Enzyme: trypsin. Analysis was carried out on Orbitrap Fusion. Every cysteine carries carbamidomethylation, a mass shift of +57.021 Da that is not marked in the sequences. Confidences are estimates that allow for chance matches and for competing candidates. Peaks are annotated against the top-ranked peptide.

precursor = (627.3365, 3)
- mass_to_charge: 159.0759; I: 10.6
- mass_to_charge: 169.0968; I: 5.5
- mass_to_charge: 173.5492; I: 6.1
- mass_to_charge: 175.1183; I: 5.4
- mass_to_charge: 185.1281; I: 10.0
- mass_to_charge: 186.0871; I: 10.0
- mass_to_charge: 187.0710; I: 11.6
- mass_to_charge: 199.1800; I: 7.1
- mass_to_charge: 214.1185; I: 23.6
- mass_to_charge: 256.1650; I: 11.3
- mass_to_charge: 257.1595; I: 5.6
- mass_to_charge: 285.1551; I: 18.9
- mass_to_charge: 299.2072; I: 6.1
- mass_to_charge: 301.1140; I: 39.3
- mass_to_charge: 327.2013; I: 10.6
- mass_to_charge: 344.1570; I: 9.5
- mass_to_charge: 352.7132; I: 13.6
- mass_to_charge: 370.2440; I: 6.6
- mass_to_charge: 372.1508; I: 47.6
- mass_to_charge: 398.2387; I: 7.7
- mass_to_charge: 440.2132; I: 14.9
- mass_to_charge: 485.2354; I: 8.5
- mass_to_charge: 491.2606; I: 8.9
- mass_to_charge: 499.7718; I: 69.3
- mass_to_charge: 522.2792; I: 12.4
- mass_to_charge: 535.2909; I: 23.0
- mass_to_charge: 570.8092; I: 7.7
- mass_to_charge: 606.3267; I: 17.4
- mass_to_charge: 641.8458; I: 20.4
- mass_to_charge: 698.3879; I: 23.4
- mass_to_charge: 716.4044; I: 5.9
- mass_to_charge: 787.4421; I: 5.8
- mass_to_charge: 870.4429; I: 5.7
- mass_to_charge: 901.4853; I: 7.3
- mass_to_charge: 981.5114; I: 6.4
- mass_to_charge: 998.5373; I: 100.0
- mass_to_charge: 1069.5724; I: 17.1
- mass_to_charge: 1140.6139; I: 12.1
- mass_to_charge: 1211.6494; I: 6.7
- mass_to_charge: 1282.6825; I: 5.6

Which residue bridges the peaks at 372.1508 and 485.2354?
The residue mass of leucine or isoleucine (L/I) is 113.0841, which matches the gap of 113.0846.

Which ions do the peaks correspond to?
y(6): 716.4044
y(7): 787.4421
y(8): 901.4853
y(9): 998.5373
y(9)^2+: 499.7718
y(10): 1069.5724
y(10)^2+: 535.2909
y(11): 1140.6139
y(11)^2+: 570.8092
y(12): 1211.6494
y(12)^2+: 606.3267
y(13): 1282.6825
y(13)^2+: 641.8458
y(14)^2+: 698.3879
b(2): 187.0710
b(3): 301.1140
b(4): 372.1508
b(5): 485.2354
y(9)-NH3: 981.5114
y(9)-NH3^2+: 491.2606
a(2): 159.0759
a(4): 344.1570
int(AP): 169.0968
int(AI): 185.1281
int(AN): 186.0871
int(AAA): 214.1185
int(IAA): 256.1650
int(AAAA): 285.1551
int(IAAA): 327.2013

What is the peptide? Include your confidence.
1) DANAIIAAAAPNATRPNTK - 0.99

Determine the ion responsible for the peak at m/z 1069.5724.
Assignment for m/z 1069.5724: y(10), i.e. the last 10 residues (APNATRPNTK), charge 1+.

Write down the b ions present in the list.
b2, b3, b4 and b5.